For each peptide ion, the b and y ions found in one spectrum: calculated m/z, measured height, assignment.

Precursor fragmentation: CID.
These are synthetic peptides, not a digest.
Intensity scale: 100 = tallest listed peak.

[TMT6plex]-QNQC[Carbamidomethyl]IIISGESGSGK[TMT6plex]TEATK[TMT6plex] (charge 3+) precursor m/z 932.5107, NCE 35
358.229: 13 "b1"
376.276: 19 "y1"
472.272: 13 "b2"
477.323: 14 "y2"
548.361: 36 "y3"
568.358: 8 "y6²⁺"
596.869: 20 "y7²⁺"
600.330: 18 "b3"
640.385: 8 "y8²⁺"
668.895: 36 "y9²⁺"
677.403: 15 "y4"
712.411: 50 "y10²⁺"
760.361: 35 "b4"
776.933: 10 "y11²⁺"
778.451: 39 "y5"
805.443: 34 "y12²⁺"
848.960: 100 "y13²⁺"
873.445: 61 "b5"
905.502: 53 "y14²⁺"
962.044: 30 "y15²⁺"
986.529: 65 "b6"
1009.541: 37 "b15²⁺"
1018.586: 27 "y16²⁺"
1060.065: 16 "b16²⁺"
1098.601: 35 "y17²⁺"
1099.613: 56 "b7"
1124.586: 47 "b17²⁺"
1135.709: 4 "y6"
1160.104: 12 "b18²⁺"
1162.630: 15 "y18²⁺"
1186.645: 15 "b8"
1192.730: 13 "y7"
1210.628: 31 "b19²⁺"
1219.652: 61 "y19²⁺"
1243.667: 5 "b9"
1279.762: 7 "y8"
1336.784: 12 "y9"
1372.709: 22 "b10"
1423.816: 13 "y10"
1459.741: 6 "b11"
1516.763: 3 "b12"
1552.858: 2 "y11"
1603.795: 3 "b13"
1609.880: 7 "y12"
1660.816: 3 "b14"
1696.912: 14 "y13"
1809.996: 6 "y14"
1923.080: 4 "y15"

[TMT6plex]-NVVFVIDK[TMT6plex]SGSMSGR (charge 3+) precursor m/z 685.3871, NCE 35
319.172: 1 "y3"
344.213: 8 "b1"
443.282: 13 "b2"
519.782: 100 "y8²⁺"
537.245: 4 "y5"
542.350: 17 "b3"
577.295: 6 "y9²⁺"
594.266: 5 "y6"
633.837: 14 "y10²⁺"
689.418: 7 "b4"
730.948: 5 "b9²⁺"
756.906: 16 "y12²⁺"
759.458: 4 "b10²⁺"
788.487: 14 "b5"
802.974: 10 "b11²⁺"
806.440: 20 "y13²⁺"
855.974: 11 "y14²⁺"
868.495: 7 "b12²⁺"
901.571: 5 "b6"
912.010: 6 "b13²⁺"
940.521: 17 "b14²⁺"
1016.598: 27 "b7"
1038.556: 4 "y8"
1153.583: 3 "y9"

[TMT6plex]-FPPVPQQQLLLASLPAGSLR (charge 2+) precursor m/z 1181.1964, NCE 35
377.239: 5 "b1"
474.291: 1 "b2"
600.346: 6 "y6"
670.413: 9 "b4"
713.430: 2 "y7"
800.462: 4 "y8"
846.494: 2 "y16²⁺"
871.500: 5 "y9"
895.524: 1 "b6"
984.584: 6 "y10"
993.081: 100 "y19²⁺"
1023.582: 1 "b7"
1097.668: 3 "y11"
1151.641: 1 "b8"
1210.752: 1 "y12"
1264.725: 1 "b9"
1338.810: 2 "y13"
1377.809: 2 "b10"
1466.869: 1 "y14"
1490.893: 2 "b11"
1561.930: 3 "b12"
1691.980: 27 "y16"
1762.047: 2 "b14"
1888.101: 2 "y18"
1985.154: 16 "y19"
1987.158: 2 "b17"

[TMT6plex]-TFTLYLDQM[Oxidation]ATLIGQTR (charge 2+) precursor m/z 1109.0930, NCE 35
331.218: 3 "b1"
461.247: 20 "y4"
478.286: 6 "b2"
503.771: 1 "y9²⁺"
574.331: 17 "y5"
579.334: 20 "b3"
625.314: 1 "y11²⁺"
687.415: 9 "y6"
692.418: 31 "b4"
763.388: 1 "y13²⁺"
788.462: 11 "y7"
855.481: 37 "b5"
859.500: 16 "y8"
870.453: 2 "y15²⁺"
943.988: 9 "y16²⁺"
968.565: 27 "b6"
1006.535: 6 "y9"
1083.592: 100 "b7"
1134.594: 34 "y10"
1211.651: 10 "b8"
1249.620: 16 "y11"
1358.686: 5 "b9"
1362.705: 15 "y12"
1429.724: 5 "b10"
1525.768: 16 "y13"
1530.771: 6 "b11"
1638.852: 6 "y14"
1643.855: 4 "b12"
1739.900: 7 "y15"
1756.939: 10 "b13"
1886.968: 3 "y16"

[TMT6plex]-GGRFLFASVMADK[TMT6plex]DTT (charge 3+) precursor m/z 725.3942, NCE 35
440.235: 7 "y6²⁺"
454.271: 7 "b6²⁺"
489.790: 10 "b7²⁺"
533.306: 34 "b8²⁺"
582.840: 52 "b9²⁺"
634.324: 7 "y10²⁺"
647.383: 10 "b4"
648.360: 59 "b10²⁺"
683.879: 21 "b11²⁺"
693.398: 62 "y4"
707.858: 10 "y11²⁺"
741.392: 100 "b12²⁺"
760.467: 3 "b5"
808.425: 21 "y5"
879.462: 41 "y6"
907.535: 3 "b6"
920.021: 3 "b13²⁺"
977.535: 14 "b14²⁺"
978.572: 14 "b7"
1010.503: 76 "y7"
1065.604: 7 "b8"
1109.571: 3 "y8"
1164.673: 7 "b9"
1196.603: 7 "y9"
1267.640: 3 "y10"
1295.713: 3 "b10"

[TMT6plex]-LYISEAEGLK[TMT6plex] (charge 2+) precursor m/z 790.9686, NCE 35
343.254: 49 "b1"
376.276: 41 "y1"
438.255: 1 "y6²⁺"
481.771: 1 "y7²⁺"
489.360: 12 "y2"
506.318: 67 "b2"
538.313: 3 "y8²⁺"
546.381: 78 "y3"
619.402: 59 "b3"
675.424: 28 "y4"
706.434: 27 "b4"
746.461: 60 "y5"
835.476: 42 "b5"
875.504: 24 "y6"
906.513: 29 "b6"
962.536: 100 "y7"
1035.556: 61 "b7"
1075.620: 56 "y8"
1092.578: 25 "b8"
1205.661: 26 "b9"
1238.683: 68 "y9"

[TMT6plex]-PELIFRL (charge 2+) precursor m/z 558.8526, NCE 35
288.203: 5 "y2"
435.271: 9 "y3"
456.266: 58 "b2"
493.305: 70 "b6²⁺"
548.355: 16 "y4"
569.350: 41 "b3"
661.440: 52 "y5"
682.434: 100 "b4"
790.482: 7 "y6"
829.502: 43 "b5"

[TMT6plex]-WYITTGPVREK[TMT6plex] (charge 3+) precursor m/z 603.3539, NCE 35
331.213: 15 "y3²⁺"
376.276: 45 "y1"
416.250: 35 "b1"
429.274: 27 "y5²⁺"
457.785: 27 "y6²⁺"
505.318: 58 "y2"
508.309: 20 "y7²⁺"
558.832: 45 "y8²⁺"
579.313: 43 "b2"
615.374: 43 "y9²⁺"
652.372: 30 "b9²⁺"
661.419: 15 "y3"
692.397: 40 "b3"
696.906: 100 "y10²⁺"
716.893: 25 "b10²⁺"
793.445: 22 "b4"
857.541: 10 "y5"
894.492: 15 "b5"
914.562: 8 "y6"
951.514: 30 "b6"
1015.610: 5 "y7"
1048.567: 15 "b7"
1116.657: 5 "y8"
1147.635: 5 "b8"
1229.741: 2 "y9"

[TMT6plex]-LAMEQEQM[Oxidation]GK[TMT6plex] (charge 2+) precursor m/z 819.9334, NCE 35
343.254: 53 "b1"
376.276: 19 "y1"
414.291: 72 "b2"
433.297: 51 "y2"
545.332: 60 "b3"
580.333: 14 "y3"
648.810: 2 "y9²⁺"
674.374: 100 "b4"
708.391: 49 "y4"
802.433: 57 "b5"
837.434: 18 "y5"
931.476: 92 "b6"
965.492: 51 "y6"
1059.534: 53 "b7"
1094.535: 31 "y7"
1206.570: 20 "b8"
1225.575: 32 "y8"
1263.591: 12 "b9"
1296.613: 57 "y9"

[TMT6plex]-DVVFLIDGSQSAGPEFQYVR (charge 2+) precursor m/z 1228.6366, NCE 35
345.197: 3 "b1"
437.251: 2 "y3"
444.266: 11 "b2"
543.334: 21 "b3"
565.309: 2 "y4"
690.402: 27 "b4"
712.378: 8 "y5"
713.341: 1 "y13²⁺"
803.486: 32 "b5"
841.420: 2 "y6"
916.570: 23 "b6"
938.473: 9 "y7"
995.495: 31 "y8"
1031.597: 83 "b7"
1066.532: 13 "y9"
1088.619: 5 "b8"
1153.564: 18 "y10"
1175.651: 6 "b9"
1281.622: 7 "y11"
1303.710: 10 "b10"
1368.654: 7 "y12"
1390.742: 7 "b11"
1425.676: 100 "y13"
1461.779: 9 "b12"
1518.800: 10 "b13"
1540.703: 39 "y14"
1653.787: 25 "y15"
1744.896: 4 "b15"
1766.871: 13 "y16"
1891.964: 2 "b16"
1913.939: 15 "y17"